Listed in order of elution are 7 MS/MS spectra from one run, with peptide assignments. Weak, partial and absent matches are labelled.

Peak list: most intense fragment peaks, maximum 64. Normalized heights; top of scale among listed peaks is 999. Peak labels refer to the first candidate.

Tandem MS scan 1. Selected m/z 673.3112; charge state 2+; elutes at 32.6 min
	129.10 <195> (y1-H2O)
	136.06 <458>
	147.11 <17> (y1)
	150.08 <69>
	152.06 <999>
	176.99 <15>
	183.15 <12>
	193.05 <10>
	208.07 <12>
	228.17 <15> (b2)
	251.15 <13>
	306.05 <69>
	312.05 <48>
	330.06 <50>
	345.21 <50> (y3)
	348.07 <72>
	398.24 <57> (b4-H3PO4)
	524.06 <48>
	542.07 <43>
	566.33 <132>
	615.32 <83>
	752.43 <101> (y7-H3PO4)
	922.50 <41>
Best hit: KVTS(+79.97)PLQS(+79.97)PTK
Match probability: 75%
Could also be: KVT(+79.97)SPLQS(+79.97)PTK 10%

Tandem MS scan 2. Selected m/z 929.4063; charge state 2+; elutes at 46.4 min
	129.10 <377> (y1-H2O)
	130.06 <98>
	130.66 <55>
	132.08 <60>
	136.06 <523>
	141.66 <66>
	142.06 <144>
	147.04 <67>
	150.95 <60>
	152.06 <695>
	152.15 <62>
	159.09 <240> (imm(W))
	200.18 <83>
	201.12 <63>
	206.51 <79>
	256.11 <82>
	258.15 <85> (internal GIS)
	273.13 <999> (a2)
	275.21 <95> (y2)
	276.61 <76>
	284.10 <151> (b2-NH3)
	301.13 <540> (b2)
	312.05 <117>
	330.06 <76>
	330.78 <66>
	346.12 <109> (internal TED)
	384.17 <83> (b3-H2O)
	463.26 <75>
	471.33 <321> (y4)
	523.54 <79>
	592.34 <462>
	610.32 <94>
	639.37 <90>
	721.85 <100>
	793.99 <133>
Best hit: NWTEDMEGGISS(+79.97)PVKK
Match probability: 45%
Could also be: NWTEDMEGGIS(+79.97)SPVKK 10%

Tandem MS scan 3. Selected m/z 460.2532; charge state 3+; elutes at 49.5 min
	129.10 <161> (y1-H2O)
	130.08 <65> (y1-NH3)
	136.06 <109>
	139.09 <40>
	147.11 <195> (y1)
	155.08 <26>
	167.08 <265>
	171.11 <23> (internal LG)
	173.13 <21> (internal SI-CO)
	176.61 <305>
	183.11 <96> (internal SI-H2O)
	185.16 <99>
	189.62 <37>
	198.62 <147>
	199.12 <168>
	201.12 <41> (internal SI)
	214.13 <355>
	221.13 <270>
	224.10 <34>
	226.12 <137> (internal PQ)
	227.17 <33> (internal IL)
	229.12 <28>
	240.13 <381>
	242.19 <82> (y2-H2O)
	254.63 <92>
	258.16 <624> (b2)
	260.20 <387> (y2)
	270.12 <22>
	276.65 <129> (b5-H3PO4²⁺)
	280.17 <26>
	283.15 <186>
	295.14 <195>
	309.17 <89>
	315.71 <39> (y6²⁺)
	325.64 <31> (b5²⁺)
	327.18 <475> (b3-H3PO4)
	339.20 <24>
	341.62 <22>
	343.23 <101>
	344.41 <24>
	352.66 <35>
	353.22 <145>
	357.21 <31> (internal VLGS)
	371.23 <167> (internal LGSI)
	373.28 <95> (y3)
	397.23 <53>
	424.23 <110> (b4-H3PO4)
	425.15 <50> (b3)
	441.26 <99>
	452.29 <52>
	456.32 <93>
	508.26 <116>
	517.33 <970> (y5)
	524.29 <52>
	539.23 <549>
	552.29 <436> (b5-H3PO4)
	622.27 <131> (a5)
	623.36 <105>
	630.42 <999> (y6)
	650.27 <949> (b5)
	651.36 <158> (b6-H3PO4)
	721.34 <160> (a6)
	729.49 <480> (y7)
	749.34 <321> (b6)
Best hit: RTS(+79.97)PQVLGSILK
Match probability: 95%
Could also be: none found
Precursor mass error: -0.3 ppm | Share of listed intensity explained: 64%

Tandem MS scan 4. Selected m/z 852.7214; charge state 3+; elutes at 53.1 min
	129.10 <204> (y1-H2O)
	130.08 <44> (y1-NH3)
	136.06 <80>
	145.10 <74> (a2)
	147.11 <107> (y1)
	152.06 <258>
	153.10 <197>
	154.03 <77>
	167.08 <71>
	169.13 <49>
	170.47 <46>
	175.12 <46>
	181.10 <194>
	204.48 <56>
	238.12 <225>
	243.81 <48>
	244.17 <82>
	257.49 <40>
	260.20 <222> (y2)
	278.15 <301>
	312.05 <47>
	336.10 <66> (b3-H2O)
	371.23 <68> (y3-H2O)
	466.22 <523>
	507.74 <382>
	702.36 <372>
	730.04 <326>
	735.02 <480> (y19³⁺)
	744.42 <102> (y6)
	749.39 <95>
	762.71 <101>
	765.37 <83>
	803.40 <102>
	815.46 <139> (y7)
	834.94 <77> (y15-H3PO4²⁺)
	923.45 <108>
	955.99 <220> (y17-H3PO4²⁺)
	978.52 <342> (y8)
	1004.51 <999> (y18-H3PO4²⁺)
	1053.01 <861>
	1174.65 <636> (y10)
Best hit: ATT(+79.97)PPNQGRPDS(+79.97)PVYANLQELK
Match probability: 65%
Could also be: AT(+79.97)TPPNQGRPDS(+79.97)PVYANLQELK 20%

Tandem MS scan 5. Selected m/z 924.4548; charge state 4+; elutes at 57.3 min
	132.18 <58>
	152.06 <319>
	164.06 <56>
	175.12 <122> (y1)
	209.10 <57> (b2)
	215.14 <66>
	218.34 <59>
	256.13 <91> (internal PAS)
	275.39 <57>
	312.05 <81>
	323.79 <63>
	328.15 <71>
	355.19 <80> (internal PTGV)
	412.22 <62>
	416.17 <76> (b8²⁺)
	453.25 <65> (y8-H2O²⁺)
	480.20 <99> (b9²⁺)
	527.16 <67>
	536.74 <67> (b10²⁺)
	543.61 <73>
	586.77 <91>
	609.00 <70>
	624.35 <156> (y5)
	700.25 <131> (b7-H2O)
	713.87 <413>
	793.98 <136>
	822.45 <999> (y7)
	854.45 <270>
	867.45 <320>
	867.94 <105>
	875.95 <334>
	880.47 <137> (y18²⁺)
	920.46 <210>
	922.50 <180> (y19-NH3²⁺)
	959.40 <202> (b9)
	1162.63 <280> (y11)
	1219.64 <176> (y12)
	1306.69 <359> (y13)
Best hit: AHSS(+79.97)PASLQLGAVS(+79.97)PGTLTPTGVVSGPAATPTAQHLR
Match probability: 35%
Could also be: AHSS(+79.97)PASLQLGAVSPGTLT(+79.97)PTGVVSGPAATPTAQHLR 20%; AHS(+79.97)SPASLQLGAVS(+79.97)PGTLTPTGVVSGPAATPTAQHLR 10%; AHS(+79.97)SPASLQLGAVSPGTLT(+79.97)PTGVVSGPAATPTAQHLR 5%

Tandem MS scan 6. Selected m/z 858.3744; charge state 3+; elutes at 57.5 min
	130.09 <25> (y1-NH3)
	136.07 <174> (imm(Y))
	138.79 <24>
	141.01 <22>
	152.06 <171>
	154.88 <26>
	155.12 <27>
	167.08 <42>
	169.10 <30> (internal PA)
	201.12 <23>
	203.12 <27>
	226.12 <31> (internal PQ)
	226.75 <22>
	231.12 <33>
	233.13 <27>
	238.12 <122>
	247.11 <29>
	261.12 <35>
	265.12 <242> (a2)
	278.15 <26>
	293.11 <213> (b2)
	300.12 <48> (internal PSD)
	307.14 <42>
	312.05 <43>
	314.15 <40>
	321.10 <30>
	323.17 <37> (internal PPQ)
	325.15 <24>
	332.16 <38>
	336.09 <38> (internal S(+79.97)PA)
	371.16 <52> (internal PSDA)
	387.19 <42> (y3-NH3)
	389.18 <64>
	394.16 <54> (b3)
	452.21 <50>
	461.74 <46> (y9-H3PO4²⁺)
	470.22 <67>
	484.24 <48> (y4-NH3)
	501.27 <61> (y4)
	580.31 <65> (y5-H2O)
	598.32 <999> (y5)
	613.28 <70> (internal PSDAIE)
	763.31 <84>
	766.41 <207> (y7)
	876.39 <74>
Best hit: YETPSDAIEVIS(+79.97)PASS(+79.97)PAPPQEK
Match probability: 50%
Could also be: YETPS(+79.97)DAIEVISPASS(+79.97)PAPPQEK 15%; YETPSDAIEVIS(+79.97)PAS(+79.97)SPAPPQEK 10%

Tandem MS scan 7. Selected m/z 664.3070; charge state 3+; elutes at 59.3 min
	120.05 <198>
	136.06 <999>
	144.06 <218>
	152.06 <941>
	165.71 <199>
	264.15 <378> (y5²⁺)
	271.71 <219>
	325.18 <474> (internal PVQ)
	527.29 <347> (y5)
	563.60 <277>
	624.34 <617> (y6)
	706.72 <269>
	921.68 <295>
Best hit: TC(+57.02)PVQLWVDST(+79.97)PPPGTR
Match probability: 20%
Could also be: TC(+57.02)PVQLWVDS(+79.97)TPPPGTR 20%; T(+79.97)C(+57.02)PVQLWVDSTPPPGTR 20%

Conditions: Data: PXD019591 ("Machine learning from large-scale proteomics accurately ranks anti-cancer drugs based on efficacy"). The sample material stems from Homo sapiens. The sample: material: cancer cell line. For digestion, trypsin was used. Analysis was carried out on Q Exactive Plus.